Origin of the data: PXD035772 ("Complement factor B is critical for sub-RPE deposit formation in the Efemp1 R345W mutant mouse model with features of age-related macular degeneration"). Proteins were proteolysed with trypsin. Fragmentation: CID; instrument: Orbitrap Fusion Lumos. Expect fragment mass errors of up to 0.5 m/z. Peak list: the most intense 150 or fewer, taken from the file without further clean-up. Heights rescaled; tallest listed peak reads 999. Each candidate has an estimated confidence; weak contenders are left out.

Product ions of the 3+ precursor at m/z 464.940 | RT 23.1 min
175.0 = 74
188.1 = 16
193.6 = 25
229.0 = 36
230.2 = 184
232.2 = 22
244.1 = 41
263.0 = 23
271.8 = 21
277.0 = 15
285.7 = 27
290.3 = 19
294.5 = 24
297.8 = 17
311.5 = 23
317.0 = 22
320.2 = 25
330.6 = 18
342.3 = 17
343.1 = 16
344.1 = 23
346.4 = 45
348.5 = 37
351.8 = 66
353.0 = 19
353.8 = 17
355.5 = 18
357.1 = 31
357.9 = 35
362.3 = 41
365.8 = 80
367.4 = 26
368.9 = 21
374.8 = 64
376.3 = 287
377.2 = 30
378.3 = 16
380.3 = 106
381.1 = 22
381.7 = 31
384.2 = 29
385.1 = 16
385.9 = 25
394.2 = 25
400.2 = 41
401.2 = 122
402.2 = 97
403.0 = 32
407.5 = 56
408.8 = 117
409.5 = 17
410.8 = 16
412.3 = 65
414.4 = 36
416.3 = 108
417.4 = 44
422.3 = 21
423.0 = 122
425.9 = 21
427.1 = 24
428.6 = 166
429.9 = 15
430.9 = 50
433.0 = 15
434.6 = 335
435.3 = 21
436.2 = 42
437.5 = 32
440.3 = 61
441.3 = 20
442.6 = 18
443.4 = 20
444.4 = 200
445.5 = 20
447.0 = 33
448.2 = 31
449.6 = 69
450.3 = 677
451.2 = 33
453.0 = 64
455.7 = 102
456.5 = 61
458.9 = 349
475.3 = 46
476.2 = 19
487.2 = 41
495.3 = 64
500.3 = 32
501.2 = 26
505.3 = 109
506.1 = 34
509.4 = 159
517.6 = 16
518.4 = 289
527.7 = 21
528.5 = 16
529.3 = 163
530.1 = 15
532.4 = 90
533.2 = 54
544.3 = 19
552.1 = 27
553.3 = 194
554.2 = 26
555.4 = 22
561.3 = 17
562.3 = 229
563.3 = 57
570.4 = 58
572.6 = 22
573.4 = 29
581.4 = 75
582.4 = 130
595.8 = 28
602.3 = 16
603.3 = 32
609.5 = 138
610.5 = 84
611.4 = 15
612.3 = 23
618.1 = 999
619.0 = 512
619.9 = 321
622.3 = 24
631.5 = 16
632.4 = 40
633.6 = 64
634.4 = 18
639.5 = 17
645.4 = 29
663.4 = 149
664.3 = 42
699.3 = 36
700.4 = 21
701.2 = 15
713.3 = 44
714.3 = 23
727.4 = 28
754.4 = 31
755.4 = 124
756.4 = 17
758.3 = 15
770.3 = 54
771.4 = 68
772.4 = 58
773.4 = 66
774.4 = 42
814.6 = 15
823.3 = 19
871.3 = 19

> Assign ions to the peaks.
y1 +K(+229.16) (376.3) | y2 +E (505.3) | y3 +G (562.3) | y4 +T (663.4) | b3 +(+229.16)-RAL (570.4) | b4^2 +C(+57.02) (365.8) | b5^2 +T (416.3) | b7^2 +GE (509.4) | b3-17 (553.3) | precursor-18^3 (458.9) | y1 13C (377.2) | y2 13C (506.1) | b3-17 13C (554.2) | y3 13C (563.3) | y4 13C (664.3)

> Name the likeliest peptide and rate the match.
(+229.16)-RALC(+57.02)TGEK(+229.16) (99%)

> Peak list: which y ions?
y1, y2, y3 and y4.

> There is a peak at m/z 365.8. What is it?
Identity of m/z 365.8: b4^2 - the first 4 residues (RALC), charge 2+.